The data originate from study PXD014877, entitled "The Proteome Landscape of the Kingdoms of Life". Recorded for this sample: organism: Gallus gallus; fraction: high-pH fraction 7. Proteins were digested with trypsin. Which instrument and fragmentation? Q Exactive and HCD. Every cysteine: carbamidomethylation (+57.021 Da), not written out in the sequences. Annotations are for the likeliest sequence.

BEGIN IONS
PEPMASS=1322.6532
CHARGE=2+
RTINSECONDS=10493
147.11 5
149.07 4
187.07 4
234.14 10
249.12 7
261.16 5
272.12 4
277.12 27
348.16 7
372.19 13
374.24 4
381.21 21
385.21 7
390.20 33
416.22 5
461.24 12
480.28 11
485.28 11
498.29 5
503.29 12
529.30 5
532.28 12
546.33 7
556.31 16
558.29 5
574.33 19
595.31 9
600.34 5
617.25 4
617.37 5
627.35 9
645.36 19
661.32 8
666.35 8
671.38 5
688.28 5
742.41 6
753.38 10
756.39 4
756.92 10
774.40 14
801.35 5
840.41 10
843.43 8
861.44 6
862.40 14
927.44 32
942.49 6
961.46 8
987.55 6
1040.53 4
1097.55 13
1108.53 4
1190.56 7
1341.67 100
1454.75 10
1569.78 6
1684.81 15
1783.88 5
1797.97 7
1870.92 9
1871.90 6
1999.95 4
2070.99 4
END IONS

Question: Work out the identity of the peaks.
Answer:
m/z 147.11: y1
m/z 187.07: int. AD
m/z 234.14: y2
m/z 249.12: a2
m/z 261.16: int. FL
m/z 272.12: int. AAE
m/z 277.12: b2
m/z 372.19: b3-H2O
m/z 374.24: int. FLL
m/z 381.21: y3
m/z 385.21: int. LAAE
m/z 390.20: b3
m/z 480.28: y4
m/z 485.28: b4-H2O
m/z 503.29: b4
m/z 546.33: a5
m/z 556.31: b5-H2O
m/z 574.33: b5
m/z 595.31: y5
m/z 617.37: a6
m/z 627.35: b6-H2O
m/z 645.36: b6
m/z 666.35: y6
m/z 753.38: y7
m/z 756.39: b7-H2O
m/z 774.40: b7
m/z 840.41: y8
m/z 843.43: b8-H2O
m/z 861.44: b8
m/z 927.44: y9
m/z 942.49: b9-H2O
m/z 1040.53: y10
m/z 1097.55: y11
m/z 1190.56: b11
m/z 1341.67: y13
m/z 1454.75: y14
m/z 1569.78: y15
m/z 1684.81: y16
m/z 1783.88: y17
m/z 1870.92: y18
m/z 1999.95: y19
m/z 2070.99: y20

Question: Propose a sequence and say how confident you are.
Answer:
- EFLLAAESVDDIPFGISSSADVFSK: high

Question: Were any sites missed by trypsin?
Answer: None present.

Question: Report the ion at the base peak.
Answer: The ion observed at m/z 1341.67 is y13. It represents the last 13 residues (PFGISSSADVFSK), charge 1+.

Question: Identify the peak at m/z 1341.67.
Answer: The annotation at m/z 1341.67 is y13, which stands for the last 13 residues (PFGISSSADVFSK), charge 1+.